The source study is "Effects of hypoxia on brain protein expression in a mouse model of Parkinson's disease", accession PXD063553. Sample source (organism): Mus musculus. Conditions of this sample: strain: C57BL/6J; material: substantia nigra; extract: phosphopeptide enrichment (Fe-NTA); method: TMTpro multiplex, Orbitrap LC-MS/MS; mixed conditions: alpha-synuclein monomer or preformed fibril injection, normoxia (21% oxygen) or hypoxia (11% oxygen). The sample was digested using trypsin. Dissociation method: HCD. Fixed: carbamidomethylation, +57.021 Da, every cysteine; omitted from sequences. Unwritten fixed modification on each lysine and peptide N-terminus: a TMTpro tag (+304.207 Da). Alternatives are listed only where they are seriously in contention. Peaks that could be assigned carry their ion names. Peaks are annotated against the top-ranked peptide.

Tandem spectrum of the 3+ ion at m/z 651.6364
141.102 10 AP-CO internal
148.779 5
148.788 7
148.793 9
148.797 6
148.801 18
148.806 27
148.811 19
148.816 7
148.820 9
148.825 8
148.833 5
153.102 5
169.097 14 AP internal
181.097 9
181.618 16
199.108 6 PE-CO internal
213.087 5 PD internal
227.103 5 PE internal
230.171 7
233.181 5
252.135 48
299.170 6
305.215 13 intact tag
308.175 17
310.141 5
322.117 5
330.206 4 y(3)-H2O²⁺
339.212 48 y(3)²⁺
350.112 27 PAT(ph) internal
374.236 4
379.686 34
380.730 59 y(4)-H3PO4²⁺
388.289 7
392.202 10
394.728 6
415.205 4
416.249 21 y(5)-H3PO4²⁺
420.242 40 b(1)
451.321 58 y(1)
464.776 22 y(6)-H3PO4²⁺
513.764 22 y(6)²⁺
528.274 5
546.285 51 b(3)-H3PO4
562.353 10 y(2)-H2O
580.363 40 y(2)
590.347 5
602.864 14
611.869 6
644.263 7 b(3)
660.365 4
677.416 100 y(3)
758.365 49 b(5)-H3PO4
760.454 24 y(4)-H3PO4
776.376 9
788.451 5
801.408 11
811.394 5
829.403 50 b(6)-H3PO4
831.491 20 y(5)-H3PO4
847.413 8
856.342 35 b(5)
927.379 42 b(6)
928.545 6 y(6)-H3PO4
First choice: DGS(ph)PDAPAT(ph)PEK
Confidence: 0.99
Mods: phosphorylation on S3 and phosphorylation on T9; Formula: C65[13C]14H129N15[15N]4O33P2; Calculated mass: 1951.8827 Da; Intensity explained: 68%; Cleavages seen: 7 of 11; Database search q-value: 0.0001; Protein: Microtubule-associated protein 2 (Map2, P20357); Residues the ladder does not order: G2-S3, P4-D5, P7-T9